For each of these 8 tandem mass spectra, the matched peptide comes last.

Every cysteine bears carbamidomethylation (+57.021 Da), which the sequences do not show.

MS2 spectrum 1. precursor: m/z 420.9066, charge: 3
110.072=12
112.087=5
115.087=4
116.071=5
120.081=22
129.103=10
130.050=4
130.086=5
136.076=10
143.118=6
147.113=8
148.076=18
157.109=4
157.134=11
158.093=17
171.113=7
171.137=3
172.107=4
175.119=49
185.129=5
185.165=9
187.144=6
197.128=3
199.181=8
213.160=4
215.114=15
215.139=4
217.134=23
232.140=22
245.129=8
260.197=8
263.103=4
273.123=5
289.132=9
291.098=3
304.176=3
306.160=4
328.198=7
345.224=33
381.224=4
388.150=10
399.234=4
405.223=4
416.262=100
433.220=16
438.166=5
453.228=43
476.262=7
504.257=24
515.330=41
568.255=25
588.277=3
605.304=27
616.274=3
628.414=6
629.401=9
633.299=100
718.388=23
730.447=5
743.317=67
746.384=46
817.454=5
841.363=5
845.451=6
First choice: RFEAELVALGR
Confidence: very strong, 99%
Also possible: n/a
Mods: none
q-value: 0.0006
Source protein: Serine/threonine-protein kinase 10 isoform X1 (LOC118278555, A0A9R0F5H2)
Protein positions: 999-1009
Order not fixed by the main ion series: R1-F2
Peak labels: 112.087 R-NH3 immonium | 120.081 F immonium | 143.118 internal-VA-CO | 157.109 y(1)-H2O | 157.134 internal-AL-CO | 158.093 y(1)-NH3 | 171.113 internal-VA | 175.119 y(1) | 185.129 internal-AL | 185.165 internal-LV-CO | 213.160 internal-LV | 215.114 y(2)-NH3 | 232.140 y(2) | 304.176 b(2) | 328.198 y(3)-NH3 | 345.224 y(3) | 399.234 y(4)-NH3 | 405.223 a(3) | 416.262 y(4) | 433.220 b(3) | 476.262 a(4) | 504.257 b(4) | 515.330 y(5) | 605.304 a(5) | 616.274 b(5)-NH3 | 628.414 y(6) | 633.299 b(5) | 718.388 a(6) | 746.384 b(6) | 817.454 a(7) | 845.451 b(7)

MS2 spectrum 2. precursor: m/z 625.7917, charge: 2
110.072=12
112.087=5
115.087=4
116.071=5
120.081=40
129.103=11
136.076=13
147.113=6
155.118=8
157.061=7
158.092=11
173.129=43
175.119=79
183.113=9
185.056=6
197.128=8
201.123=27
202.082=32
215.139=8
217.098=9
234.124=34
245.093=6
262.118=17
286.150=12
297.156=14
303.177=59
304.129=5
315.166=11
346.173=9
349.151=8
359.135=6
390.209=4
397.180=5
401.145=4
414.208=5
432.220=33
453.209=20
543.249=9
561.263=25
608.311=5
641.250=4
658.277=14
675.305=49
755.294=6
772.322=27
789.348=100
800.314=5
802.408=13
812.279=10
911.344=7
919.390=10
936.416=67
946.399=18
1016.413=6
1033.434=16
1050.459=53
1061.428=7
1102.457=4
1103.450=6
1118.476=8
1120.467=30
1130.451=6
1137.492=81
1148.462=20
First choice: ISNFNNEEQR
Confidence: very strong, 99%
Also possible: n/a
Mods: none
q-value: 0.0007
Order not fixed by the main ion series: none
Peak labels: 112.087 R-NH3 immonium | 120.081 F immonium | 158.092 y(1)-NH3 | 173.129 a(2) | 175.119 y(1) | 183.113 b(2)-H2O | 201.123 b(2) | 202.082 internal-SN | 234.124 internal-NF-CO | 262.118 internal-NF | 286.150 y(2)-NH3 | 297.156 b(3)-H2O | 303.177 y(2) | 315.166 b(3) | 349.151 internal-SNF | 414.208 y(3)-H2O | 432.220 y(3) | 543.249 y(4)-H2O | 561.263 y(4) | 658.277 y(5)-NH3 | 675.305 y(5) | 772.322 y(6)-NH3 | 789.348 y(6) | 919.390 y(7)-NH3 | 936.416 y(7) | 1033.434 y(8)-NH3 | 1050.459 y(8) | 1120.467 y(9)-NH3 | 1137.492 y(9)

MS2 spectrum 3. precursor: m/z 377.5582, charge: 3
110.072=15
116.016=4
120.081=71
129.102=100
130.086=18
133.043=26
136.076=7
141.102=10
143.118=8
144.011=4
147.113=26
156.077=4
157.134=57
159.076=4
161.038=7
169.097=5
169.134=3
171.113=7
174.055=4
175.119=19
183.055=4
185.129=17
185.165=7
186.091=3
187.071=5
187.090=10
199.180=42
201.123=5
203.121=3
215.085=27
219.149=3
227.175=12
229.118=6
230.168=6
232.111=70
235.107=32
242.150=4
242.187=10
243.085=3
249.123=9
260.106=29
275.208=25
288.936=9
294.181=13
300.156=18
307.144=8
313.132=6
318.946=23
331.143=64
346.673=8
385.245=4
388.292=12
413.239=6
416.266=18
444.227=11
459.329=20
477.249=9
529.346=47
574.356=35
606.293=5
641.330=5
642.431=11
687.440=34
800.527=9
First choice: CVALLDALKK
Confidence: very strong, 99%
Also possible: n/a
Mods: only the fixed ones
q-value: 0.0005
Order not fixed by the main ion series: C1-V2
Peak labels: 129.102 y(1)-H2O | 130.086 y(1)-NH3 | 133.043 a(1) | 147.113 y(1) | 230.168 y(4)^2 | 232.111 a(2) | 260.106 b(2) | 275.208 y(2) | 300.156 internal-LDA | 313.132 b(3)-H2O | 331.143 b(3) | 388.292 y(3) | 413.239 internal-ALLD | 444.227 b(4) | 459.329 y(4) | 574.356 y(5) | 687.440 y(6) | 800.527 y(7)

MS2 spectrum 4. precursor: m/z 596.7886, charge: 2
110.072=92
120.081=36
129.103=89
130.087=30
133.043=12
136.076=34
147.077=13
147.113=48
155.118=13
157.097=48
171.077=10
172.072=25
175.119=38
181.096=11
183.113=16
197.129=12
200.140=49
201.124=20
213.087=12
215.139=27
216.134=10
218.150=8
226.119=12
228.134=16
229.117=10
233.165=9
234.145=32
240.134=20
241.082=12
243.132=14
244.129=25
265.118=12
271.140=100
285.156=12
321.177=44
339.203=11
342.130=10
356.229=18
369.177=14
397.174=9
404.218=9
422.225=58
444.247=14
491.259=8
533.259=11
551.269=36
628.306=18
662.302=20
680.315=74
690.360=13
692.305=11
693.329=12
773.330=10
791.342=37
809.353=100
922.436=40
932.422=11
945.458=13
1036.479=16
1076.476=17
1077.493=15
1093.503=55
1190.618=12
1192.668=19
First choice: VGNLEEETSSK
Confidence: very strong, 99%
Also possible: n/a
Mods: none
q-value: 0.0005
Order not fixed by the main ion series: none
Peak labels: 129.103 a(2) | 130.087 y(1)-NH3 | 147.113 y(1) | 157.097 b(2) | 172.072 internal-GN | 200.140 internal-NL-CO | 215.139 internal-LE-CO | 216.134 y(2)-H2O | 228.134 internal-NL | 234.145 y(2) | 243.132 internal-LE | 271.140 b(3) | 285.156 internal-GNL | 321.177 y(3) | 404.218 y(4)-H2O | 422.225 y(4) | 533.259 y(5)-H2O | 551.269 y(5) | 662.302 y(6)-H2O | 680.315 y(6) | 791.342 y(7)-H2O | 809.353 y(7) | 922.436 y(8) | 1036.479 y(9) | 1076.476 y(10)-NH3 | 1093.503 y(10)

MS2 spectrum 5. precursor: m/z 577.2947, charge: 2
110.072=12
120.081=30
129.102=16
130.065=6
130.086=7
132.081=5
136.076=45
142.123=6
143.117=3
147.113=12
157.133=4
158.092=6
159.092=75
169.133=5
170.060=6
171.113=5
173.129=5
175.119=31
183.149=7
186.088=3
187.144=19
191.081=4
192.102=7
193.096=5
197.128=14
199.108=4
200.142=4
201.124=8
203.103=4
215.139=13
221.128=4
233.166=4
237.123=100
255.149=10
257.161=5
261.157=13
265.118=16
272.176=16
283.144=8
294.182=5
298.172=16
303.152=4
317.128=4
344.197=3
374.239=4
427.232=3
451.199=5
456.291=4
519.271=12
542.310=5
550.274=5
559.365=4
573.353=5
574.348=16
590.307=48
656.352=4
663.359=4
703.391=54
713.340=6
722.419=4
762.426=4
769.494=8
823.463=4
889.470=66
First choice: TYWLANMVR
Confidence: very strong, 99%
Also possible: n/a
Mods: none
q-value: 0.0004
Order not fixed by the main ion series: T1-Y2, N6-V8
Peak labels: 136.076 Y immonium | 158.092 y(1)-NH3 | 159.092 W immonium | 175.119 y(1) | 186.088 internal-AN | 237.123 a(2) | 257.161 y(2)-NH3 | 265.118 b(2) | 317.128 internal-ANM | 451.199 b(3) | 519.271 y(4) | 590.307 y(5) | 703.391 y(6) | 889.470 y(7)

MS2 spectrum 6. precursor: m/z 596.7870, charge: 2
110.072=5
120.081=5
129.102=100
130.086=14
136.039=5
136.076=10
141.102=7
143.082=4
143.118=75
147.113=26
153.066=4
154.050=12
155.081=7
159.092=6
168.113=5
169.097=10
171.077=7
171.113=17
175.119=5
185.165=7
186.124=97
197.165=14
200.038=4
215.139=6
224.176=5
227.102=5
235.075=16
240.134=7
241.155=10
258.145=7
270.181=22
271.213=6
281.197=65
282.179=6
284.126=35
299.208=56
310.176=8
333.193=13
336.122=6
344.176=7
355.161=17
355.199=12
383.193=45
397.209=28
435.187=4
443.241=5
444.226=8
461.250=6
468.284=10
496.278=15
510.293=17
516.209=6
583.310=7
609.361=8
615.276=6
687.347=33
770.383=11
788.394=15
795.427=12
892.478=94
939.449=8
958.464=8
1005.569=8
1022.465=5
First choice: GISM(ox)TPEQWK
Confidence: very strong, 99%
Also possible: n/a
Mods: oxidation on M4
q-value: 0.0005
Source protein: RNA polymerase II transcriptional coactivator (LOC118265624, A0A2H1V6G4)
Protein positions: 80-89
Order not fixed by the main ion series: G1-I2, P6-E7
Peak labels: 129.102 y(1)-H2O | 130.086 y(1)-NH3 | 143.118 a(2) | 147.113 y(1) | 159.092 W immonium | 171.113 b(2) | 240.134 b(3)-H2O | 258.145 b(3) | 333.193 y(2) | 336.122 internal-SM(ox)T | 344.176 y(5)^2 | 355.161 internal-PEQ | 443.241 y(3)-H2O | 444.226 y(3)-NH3 | 461.250 y(3) | 687.347 y(5) | 770.383 y(6)-H2O | 788.394 y(6) | 958.464 y(8)-CH4SO | 1022.465 y(8)

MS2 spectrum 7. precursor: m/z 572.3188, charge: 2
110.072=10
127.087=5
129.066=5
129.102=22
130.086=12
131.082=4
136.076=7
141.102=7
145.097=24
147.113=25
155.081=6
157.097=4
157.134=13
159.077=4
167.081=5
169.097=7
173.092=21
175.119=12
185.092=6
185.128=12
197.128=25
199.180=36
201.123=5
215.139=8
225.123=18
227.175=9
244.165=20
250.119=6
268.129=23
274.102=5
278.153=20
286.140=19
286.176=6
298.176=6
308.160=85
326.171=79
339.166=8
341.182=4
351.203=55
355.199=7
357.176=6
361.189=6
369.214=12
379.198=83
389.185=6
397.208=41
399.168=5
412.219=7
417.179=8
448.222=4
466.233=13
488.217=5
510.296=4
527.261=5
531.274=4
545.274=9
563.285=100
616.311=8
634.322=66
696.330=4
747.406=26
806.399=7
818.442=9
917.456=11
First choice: LLSADLSAEPK
Confidence: strong, 90%
Also possible: n/a
Mods: none
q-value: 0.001
Order not fixed by the main ion series: S3-L6, S7-E9
Peak labels: 129.102 y(1)-H2O | 130.086 y(1)-NH3 | 147.113 y(1) | 199.180 a(2) | 227.175 b(2) | 244.165 y(2) | 355.199 y(3)-H2O | 531.274 y(5) | 917.456 y(9)

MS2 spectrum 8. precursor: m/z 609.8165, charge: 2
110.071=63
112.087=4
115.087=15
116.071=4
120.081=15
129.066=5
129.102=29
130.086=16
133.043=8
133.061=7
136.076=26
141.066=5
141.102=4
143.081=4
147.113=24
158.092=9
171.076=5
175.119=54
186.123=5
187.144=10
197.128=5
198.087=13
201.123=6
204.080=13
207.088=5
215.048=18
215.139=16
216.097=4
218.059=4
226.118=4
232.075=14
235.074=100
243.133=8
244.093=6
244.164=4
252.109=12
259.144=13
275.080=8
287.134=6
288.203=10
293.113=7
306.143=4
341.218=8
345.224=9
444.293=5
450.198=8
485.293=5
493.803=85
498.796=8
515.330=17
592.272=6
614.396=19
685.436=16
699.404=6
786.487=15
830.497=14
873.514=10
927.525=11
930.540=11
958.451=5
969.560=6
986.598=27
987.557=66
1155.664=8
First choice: ACGGSTAVAVAVR
Confidence: very strong, 99%
Also possible: n/a
Mods: only the fixed ones
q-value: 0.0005
Order not fixed by the main ion series: A1-C2, A11-V12
Peak labels: 112.087 R-NH3 immonium | 133.043 C(cam) immonium | 158.092 y(1)-NH3 | 175.119 y(1) | 204.080 a(2) | 232.075 b(2) | 275.080 internal-CGG | 341.218 internal-AVAV | 345.224 y(3) | 444.293 y(4) | 515.330 y(5) | 614.396 y(6) | 685.436 y(7) | 786.487 y(8) | 873.514 y(9) | 930.540 y(10) | 987.557 y(11)

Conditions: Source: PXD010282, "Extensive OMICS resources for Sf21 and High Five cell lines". Organisms in this study: Spodoptera frugiperda and Trichoplusia ni. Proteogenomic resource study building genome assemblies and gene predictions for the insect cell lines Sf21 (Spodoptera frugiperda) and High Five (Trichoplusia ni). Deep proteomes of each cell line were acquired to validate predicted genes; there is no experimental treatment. Digest: trypsin. Where isotope peaks gave a fragment's charge, it was converted to its singly charged m/z.